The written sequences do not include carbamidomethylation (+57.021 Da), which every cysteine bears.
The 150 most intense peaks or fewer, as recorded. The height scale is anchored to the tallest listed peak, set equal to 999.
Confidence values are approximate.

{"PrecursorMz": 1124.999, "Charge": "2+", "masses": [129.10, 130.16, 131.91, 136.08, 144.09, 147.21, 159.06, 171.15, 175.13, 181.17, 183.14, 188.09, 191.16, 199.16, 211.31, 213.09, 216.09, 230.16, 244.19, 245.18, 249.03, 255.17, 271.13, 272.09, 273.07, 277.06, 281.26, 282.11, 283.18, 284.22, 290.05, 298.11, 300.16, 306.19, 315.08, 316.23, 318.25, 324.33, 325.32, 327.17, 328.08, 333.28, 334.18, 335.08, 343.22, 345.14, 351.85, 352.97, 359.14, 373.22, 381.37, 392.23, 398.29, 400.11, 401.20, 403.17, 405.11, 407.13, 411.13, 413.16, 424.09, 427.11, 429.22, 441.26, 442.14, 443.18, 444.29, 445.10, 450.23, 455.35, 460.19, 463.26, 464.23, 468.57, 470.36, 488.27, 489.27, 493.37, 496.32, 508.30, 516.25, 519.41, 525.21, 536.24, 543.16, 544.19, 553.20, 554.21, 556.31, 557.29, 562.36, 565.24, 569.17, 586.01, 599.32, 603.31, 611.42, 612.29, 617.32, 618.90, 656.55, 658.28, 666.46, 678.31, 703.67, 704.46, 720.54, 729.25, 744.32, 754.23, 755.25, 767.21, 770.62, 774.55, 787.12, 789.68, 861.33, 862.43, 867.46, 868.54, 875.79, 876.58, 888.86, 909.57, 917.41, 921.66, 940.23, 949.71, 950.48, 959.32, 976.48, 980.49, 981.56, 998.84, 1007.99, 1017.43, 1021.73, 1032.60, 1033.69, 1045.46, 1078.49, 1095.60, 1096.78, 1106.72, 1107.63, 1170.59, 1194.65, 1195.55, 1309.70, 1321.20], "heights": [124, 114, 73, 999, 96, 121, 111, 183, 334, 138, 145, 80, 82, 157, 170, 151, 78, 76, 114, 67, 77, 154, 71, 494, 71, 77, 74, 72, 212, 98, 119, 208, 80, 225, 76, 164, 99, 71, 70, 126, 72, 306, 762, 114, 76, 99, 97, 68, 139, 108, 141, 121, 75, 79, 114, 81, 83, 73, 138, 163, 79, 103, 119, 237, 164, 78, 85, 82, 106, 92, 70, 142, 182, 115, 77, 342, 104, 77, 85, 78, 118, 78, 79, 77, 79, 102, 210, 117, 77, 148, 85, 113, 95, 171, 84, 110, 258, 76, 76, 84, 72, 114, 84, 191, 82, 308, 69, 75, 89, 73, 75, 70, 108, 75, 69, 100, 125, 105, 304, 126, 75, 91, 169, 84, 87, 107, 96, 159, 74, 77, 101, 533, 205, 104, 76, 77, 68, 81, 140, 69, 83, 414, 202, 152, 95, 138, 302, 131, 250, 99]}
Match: STYFPTQDDVDLYTDSEPR (99%)
PTMs: none | Monoisotopic mass: 2247.9808 Da | Bond coverage: 12 of 18 | From protein: Spermatogenesis-associated protein 2 (Spata2, Q66HP6) | Observed mass: 2247.983 Da | Residues the ladder does not order: S1-Y3, F4-D8
Identified fragments:
y_1: 175.13
y_2: 272.09
y_3: 401.20
y_4: 488.27
y_5: 603.31
y_6: 704.46
y_7: 867.46
y_8: 980.49
y_9: 1095.60
y_10: 1194.65
y_11: 1309.70
y_16^2: 949.71
y_2-NH3: 255.17
y_4-H2O: 470.36
y_9-NH3: 1078.49
b_2-H2O: 171.15
b_3-H2O: 334.18
a_3: 324.33
Imm-Y: 136.08
y_4 13C: 489.27
y_7 13C: 868.54
y_8 13C: 981.56
y_9 13C: 1096.78
y_10 13C: 1195.55

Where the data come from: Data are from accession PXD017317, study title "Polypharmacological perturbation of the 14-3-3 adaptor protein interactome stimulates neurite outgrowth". The sample comes from Rattus norvegicus. Protease for the digest: trypsin. Data were collected on Orbitrap Fusion. Expect fragment mass errors of up to 0.5 m/z.